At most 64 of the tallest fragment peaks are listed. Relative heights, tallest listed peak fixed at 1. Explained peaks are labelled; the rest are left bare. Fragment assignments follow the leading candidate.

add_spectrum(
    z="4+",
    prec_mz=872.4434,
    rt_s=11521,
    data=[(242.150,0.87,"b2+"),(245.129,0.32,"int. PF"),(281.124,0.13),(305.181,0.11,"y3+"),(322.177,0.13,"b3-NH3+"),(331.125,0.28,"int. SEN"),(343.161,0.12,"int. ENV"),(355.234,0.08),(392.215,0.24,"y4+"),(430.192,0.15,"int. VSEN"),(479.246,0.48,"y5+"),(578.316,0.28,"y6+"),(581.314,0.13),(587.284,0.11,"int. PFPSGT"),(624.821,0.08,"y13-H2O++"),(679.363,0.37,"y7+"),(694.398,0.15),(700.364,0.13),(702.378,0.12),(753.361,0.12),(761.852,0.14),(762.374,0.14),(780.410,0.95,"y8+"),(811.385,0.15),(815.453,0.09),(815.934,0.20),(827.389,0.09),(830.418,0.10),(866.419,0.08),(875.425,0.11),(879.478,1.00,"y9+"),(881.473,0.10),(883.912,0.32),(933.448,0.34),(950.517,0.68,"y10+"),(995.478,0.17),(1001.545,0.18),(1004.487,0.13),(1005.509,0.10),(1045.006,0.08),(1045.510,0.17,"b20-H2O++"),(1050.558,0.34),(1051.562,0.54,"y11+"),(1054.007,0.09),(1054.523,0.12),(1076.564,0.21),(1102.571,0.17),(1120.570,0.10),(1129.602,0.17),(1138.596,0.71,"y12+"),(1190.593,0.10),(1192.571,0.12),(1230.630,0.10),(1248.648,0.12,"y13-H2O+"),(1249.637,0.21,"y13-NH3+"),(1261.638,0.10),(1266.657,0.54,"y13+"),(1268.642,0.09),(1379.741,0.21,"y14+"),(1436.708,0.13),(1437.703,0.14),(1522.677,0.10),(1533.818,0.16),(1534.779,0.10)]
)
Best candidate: QIPFPSGTPLHAN[Deamidated]SMVSENVIQSTAVTTVSSGTK [low, 40%]; else QIPFPSGTPLHANSMVSEN[Deamidated]VIQSTAVTTVSSGTK [very low, 20%]; else QIPFPSGTPLHANSMVSENVIQSTAVTTVSSGTK isolated at M+1 [very low, 15%]; else Q[Deamidated]IPFPSGTPLHANSMVSENVIQSTAVTTVSSGTK [very low, 10%]
Source protein: Aminoacyl tRNA synthase complex-interacting multifunctional protein 1 (AIMP1, Q12904); Protein positions: 77-110; Species: Homo sapiens; Precursor neutral mass: 3485.744 Da

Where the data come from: Biological source: Homo sapiens. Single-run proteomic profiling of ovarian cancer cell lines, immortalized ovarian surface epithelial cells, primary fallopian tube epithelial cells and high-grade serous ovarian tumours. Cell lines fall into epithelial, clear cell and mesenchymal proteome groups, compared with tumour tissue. The sample: material: cell line; strain: JHOS4. The digest was prepared with trypsin. MS/MS fragmentation: HCD.